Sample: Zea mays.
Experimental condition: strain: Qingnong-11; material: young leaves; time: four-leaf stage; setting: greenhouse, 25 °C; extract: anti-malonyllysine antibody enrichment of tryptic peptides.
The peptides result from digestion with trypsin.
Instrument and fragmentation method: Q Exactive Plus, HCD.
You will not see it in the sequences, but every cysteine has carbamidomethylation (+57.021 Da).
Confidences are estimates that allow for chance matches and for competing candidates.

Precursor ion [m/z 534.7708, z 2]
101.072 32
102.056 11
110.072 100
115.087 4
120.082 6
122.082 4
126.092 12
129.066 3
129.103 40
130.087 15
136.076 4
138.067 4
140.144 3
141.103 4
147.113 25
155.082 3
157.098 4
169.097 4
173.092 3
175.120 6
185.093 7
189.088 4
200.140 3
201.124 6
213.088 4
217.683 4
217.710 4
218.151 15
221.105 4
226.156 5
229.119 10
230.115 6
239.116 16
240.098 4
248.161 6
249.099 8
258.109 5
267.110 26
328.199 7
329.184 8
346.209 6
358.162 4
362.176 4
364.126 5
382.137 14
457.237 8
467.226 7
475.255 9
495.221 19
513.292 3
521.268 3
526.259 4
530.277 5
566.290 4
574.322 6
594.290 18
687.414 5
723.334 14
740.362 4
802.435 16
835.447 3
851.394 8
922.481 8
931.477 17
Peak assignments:
101.072,imm Q
102.056,imm E
110.072,imm H
129.103,y1-18
130.087,y1-17
147.113,y1
200.140,y2-18
201.124,y2-17
218.151,y2
229.119,internal DI
230.115,internal EQ-28
239.116,a2
240.098,internal EQ-18
249.099,b2-18
258.109,internal EQ
267.110,b2
328.199,y3-18
329.184,y3-17
346.209,y3
358.162,internal EDI
364.126,b3-18
382.137,b3
457.237,y4-18
467.226,a4
475.255,y4
495.221,b4
526.259,parent-17^2
566.290,a5
574.322,y5
594.290,b5
723.334,b6
802.435,y7
851.394,b7
931.477,y8
Peptide matches: {"HEDIVEQAK": "99%"}
Modified residues: none
Formula: C45H73N13O17
Explained intensity: 78%
Bond coverage: 8 of 8
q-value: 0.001
Order taken from the database: none